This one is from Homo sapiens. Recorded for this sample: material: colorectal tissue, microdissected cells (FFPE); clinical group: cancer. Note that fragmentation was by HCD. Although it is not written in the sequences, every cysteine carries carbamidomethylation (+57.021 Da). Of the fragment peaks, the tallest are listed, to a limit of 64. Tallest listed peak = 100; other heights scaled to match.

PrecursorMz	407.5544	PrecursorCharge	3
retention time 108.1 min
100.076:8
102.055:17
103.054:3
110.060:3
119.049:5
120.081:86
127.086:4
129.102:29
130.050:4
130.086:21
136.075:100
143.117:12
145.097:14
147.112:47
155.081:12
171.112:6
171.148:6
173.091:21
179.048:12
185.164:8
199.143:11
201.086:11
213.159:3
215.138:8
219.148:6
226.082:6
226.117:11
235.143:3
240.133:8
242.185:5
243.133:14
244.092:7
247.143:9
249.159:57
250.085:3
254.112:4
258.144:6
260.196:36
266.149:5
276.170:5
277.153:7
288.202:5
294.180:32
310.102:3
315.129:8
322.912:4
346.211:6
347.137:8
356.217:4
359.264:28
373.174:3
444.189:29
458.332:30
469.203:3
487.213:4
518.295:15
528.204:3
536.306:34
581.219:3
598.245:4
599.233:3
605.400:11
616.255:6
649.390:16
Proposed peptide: TAAENEFVVLK
Posterior probability: 0.50
Observed mass: 1219.641 Da
Peak annotations:
100.076:8 = ?
102.055:17 = immonium E
103.054:3 = ?
110.060:3 = ?
119.049:5 = ?
120.081:86 = immonium F
127.086:4 = ?
129.102:29 = y1-H2O
130.050:4 = ?
130.086:21 = y1-NH3
136.075:100 = ?
143.117:12 = ?
145.097:14 = a2
147.112:47 = y1
155.081:12 = b2-H2O
171.112:6 = ?
171.148:6 = ?
173.091:21 = b2
179.048:12 = ?
185.164:8 = ?
199.143:11 = ?
201.086:11 = ?
213.159:3 = ?
215.138:8 = ?
219.148:6 = ?
226.082:6 = ?
226.117:11 = b3-H2O
235.143:3 = ?
240.133:8 = ?
242.185:5 = y2-H2O
243.133:14 = ?
244.092:7 = ?
247.143:9 = ?
249.159:57 = ?
250.085:3 = ?
254.112:4 = ?
258.144:6 = ?
260.196:36 = y2
266.149:5 = ?
276.170:5 = ?
277.153:7 = ?
288.202:5 = ?
294.180:32 = ?
310.102:3 = ?
315.129:8 = int AEN
322.912:4 = ?
346.211:6 = int FVV
347.137:8 = ?
356.217:4 = ?
359.264:28 = y3
373.174:3 = b4
444.189:29 = ?
458.332:30 = y4
469.203:3 = b5-H2O
487.213:4 = b5
518.295:15 = ?
528.204:3 = ?
536.306:34 = ?
581.219:3 = ?
598.245:4 = b6-H2O
599.233:3 = b6-NH3
605.400:11 = y5
616.255:6 = b6
649.390:16 = ?